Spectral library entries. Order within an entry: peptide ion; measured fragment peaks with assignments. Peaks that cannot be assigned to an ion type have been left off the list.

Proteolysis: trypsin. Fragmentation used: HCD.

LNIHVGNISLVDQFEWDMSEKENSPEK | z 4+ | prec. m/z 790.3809
101.072	22	immonium Q
102.056	22	immonium E
110.072	18	immonium H
120.081	100	immonium F
129.103	38	y1-H2O
159.092	16	immonium W
211.108	14	b2-NH3
228.135	19	b2
343.161	14	y6-H2O++
373.209	27	y3
391.161	21	int. DQF
478.278	17	b4
577.347	26	b5
703.324	14	y6
740.325	21	y12++
748.415	46	b7
804.845	16	y13++
805.353	20	y13++ 13C
831.416	17	y7
861.495	32	b8
878.373	31	y14++
930.520	66	b9-H2O
933.893	25	y15-NH3++
948.539	27	b9
999.924	21	y16++
1000.418	28	y16++ 13C
1047.499	20	y9
1049.475	19	y17++
1061.606	16	b10
1178.532	24	y10
1293.558	30	y11
1479.639	22	y12
Match probability: 0.99

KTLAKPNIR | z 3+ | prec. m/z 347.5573
112.087	2	immonium R-NH3
157.109	2	y1-H2O
158.093	3	y1-NH3
175.119	19	y1
213.124	3	b2-NH3
250.153	5	y4++
270.193	4	y2-H2O
271.177	2	y2-NH3
288.204	5	y2
314.201	3	y5++
325.187	4	int. PNI
349.720	3	y6++
385.219	3	y3-NH3
402.247	12	y3
406.261	3	y7++
456.786	3	y8++
482.272	6	y4-NH3
499.300	100	y4
627.394	16	y5
681.406	3	y6-NH3
698.432	43	y6
811.514	3	y7
Match probability: 0.99

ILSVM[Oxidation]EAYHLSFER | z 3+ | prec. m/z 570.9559
102.055	6	immonium E
110.072	34	immonium H
120.081	65	immonium F
136.076	28	immonium Y
159.113	52	int. SV-CO
173.129	10	int. LS-CO
175.119	48	y1
183.113	8	int. LS-H2O
187.108	20	int. SV
199.181	100	a2
201.124	12	int. LS
227.176	29	b2
235.108	6	int. AY
251.150	9	int. HL
259.075	7	int. M[Oxidation]E-H2O
277.086	22	int. M[Oxidation]E
296.197	5	b3-H2O
304.162	6	y2
334.143	11	int. SVM[Oxidation]
348.123	20	int. M[Oxidation]EA
394.706	7	y6++
451.231	11	y3
463.186	7	int. SVM[Oxidation]E
476.239	6	y7++
538.263	53	y4
617.797	12	y10-CH4SO++
649.795	11	y10++
651.347	51	y5
710.845	8	y12-CH4SO++
742.845	6	y12++
743.347	7	y12++ 13C
788.404	65	y6
951.469	54	y7
1022.505	34	y8
1151.551	29	y9
1234.586	22	y10-CH4SO
Match probability: 0.99